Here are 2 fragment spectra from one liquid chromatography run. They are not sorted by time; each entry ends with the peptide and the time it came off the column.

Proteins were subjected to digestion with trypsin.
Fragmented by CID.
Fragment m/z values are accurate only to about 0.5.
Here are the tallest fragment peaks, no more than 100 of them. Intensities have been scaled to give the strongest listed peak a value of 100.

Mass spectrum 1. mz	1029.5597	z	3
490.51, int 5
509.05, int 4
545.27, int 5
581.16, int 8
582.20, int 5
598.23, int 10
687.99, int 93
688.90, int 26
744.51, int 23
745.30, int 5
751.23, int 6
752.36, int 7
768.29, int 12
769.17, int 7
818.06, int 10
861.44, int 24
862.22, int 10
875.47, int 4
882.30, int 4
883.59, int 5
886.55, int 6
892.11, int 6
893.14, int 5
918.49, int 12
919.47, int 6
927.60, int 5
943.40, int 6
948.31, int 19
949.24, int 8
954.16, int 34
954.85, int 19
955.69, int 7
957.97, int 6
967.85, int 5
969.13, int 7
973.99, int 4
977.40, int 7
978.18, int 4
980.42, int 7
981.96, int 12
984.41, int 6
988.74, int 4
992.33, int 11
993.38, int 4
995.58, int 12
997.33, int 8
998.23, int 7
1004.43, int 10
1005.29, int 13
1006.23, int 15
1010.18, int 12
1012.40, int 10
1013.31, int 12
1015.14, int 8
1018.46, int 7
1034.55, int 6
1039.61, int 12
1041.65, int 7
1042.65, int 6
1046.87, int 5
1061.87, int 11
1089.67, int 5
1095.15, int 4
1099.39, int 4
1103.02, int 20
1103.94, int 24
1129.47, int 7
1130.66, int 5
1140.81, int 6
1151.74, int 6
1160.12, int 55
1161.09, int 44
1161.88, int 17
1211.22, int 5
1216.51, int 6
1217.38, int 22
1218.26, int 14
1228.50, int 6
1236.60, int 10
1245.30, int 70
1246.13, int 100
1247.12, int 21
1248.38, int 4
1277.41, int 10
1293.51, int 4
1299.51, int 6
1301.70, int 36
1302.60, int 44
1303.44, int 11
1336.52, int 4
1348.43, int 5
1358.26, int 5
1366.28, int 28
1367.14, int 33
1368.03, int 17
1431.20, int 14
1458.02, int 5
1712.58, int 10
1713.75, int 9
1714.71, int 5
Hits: {"NLQELGLNQNQLSFLPANLFSSLRELK": 0.99}
Marked peaks: y12++ 687.99 | y22++ 1245.30 | y20++ 1160.12 | y23++ 1301.70 | y25+++ 954.16 | y24++ 1366.28 | y15++ 861.44 | y13++ 744.51 | y19++ 1103.02 | y17++ 981.96 | y16++ 918.49 | b7 768.29 | y14++ 818.06 | b5 598.23 | b7 isotope 769.17 | y4 545.27
RT (min): 92.7

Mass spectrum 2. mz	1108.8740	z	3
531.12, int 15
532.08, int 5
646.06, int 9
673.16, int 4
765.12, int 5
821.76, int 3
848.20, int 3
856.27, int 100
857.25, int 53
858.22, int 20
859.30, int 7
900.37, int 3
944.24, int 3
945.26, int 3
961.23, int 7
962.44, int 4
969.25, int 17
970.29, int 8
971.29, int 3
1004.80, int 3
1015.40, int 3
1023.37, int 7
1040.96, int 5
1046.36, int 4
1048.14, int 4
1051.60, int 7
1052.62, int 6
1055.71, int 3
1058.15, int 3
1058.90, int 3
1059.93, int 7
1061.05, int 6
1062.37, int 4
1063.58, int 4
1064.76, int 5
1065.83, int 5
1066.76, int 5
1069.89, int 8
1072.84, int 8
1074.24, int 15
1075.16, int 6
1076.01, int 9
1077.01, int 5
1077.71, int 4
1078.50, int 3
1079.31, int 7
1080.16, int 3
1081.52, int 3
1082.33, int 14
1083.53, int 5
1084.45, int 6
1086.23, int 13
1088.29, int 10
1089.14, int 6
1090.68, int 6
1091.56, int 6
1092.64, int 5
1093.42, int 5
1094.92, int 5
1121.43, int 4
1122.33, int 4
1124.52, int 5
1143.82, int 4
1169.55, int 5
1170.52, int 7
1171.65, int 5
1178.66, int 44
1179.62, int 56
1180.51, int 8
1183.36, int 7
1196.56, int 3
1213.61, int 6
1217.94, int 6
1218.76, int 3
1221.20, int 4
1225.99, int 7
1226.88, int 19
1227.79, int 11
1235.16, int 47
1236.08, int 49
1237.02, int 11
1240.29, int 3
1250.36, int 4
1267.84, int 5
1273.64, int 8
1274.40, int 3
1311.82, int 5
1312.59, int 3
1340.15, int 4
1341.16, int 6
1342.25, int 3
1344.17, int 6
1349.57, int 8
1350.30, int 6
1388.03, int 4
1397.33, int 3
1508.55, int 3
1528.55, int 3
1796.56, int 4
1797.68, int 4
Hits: {"ELGFSSNLLC(cam)SSC(cam)DLLGQFNLLPLDPVC(cam)R": 0.99}
Marked peaks: y7 856.27 | y7 isotope 857.25 | b22++ 1235.16 | b21++ 1178.66 | y8 969.25 | y4 531.12 | y9 1082.33 | y5 646.06 | y8 isotope 970.29 | b9 961.23 | b19++ 1064.76 | y9 isotope 1083.53 | y4 isotope 532.08 | b16 isotope 1797.68 | b16 1796.56 | b10 1121.43 | y18++ 1058.90 | y17++ 1015.40 | y13 1528.55 | y10 1196.56 | b9-NH3 944.24 | b8 848.20
RT (min): 102.2